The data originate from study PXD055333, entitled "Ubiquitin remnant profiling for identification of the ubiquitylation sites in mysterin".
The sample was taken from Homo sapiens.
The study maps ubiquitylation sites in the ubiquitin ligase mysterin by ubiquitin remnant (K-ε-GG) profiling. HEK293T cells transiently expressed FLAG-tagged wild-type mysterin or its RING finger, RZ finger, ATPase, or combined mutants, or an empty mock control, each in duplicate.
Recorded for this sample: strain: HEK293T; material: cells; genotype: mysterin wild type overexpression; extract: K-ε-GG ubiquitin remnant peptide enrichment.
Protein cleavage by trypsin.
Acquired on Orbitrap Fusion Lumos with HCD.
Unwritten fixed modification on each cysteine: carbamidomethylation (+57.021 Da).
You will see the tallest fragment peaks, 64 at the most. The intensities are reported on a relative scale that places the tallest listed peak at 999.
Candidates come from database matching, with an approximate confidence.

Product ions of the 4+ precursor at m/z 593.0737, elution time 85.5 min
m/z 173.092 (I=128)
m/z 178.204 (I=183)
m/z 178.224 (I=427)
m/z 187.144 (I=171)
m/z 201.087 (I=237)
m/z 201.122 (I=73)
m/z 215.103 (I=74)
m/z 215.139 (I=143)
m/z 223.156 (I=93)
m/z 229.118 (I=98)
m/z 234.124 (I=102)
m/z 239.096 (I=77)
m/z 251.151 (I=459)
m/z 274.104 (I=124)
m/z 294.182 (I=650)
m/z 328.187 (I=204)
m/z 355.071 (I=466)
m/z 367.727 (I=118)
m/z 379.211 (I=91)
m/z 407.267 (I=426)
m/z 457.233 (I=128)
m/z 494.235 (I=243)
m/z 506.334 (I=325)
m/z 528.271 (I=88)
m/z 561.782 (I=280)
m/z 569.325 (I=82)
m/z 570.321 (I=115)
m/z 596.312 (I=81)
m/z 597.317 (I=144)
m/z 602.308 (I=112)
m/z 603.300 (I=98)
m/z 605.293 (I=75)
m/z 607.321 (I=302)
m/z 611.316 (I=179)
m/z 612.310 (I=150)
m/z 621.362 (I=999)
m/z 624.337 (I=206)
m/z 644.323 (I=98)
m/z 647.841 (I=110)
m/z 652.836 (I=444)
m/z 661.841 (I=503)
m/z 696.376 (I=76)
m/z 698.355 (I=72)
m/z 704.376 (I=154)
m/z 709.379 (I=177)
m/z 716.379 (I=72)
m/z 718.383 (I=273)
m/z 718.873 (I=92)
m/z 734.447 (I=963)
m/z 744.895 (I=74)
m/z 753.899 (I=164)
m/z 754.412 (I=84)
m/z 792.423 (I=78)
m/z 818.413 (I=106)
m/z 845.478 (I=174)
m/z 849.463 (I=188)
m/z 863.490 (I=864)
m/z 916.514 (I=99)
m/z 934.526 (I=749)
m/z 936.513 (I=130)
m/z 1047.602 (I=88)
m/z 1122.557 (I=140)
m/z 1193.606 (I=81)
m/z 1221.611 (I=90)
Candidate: LHQDLK[GG]SGEVTLAEIDVIFK
Estimated confidence: very strong, 99%
Mods: a diglycine remnant of ubiquitin on K6; Calculated monoisotopic mass: 2368.2638 Da; Precursor mass error: +0.8 ppm; Share of listed intensity explained: 75%; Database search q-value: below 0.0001; Taxon: Homo sapiens
Peaks accounted for: 173.092: int(AE-CO) | 187.144: int(TL-CO) | 201.087: int(AE) | 201.122: int(VT) | 215.103: int(DV) | 215.139: int(TL) | 223.156: a2 | 229.118: int(DL) | 251.151: b2 | 274.104: int(SGE) | 294.182: y2 | 328.187: int(IDV) | 367.727: y6++ | 379.211: b3 | 407.267: y3 | 457.233: int(EIDV) | 494.235: b4 | 506.334: y4 | 561.782: b9++ | 602.308: b10-H2O++ | 607.321: b5 | 611.316: b10++ | 621.362: y5 | 652.836: b11-H2O++ | 661.841: b11++ | 709.379: b12-H2O++ | 718.383: b12++ | 734.447: y6 | 744.895: b13-H2O++ | 753.899: b13++ | 845.478: y7-H2O | 849.463: b6 | 863.490: y7 | 916.514: y8-H2O | 934.526: y8 | 1047.602: y9 | 1122.557: b9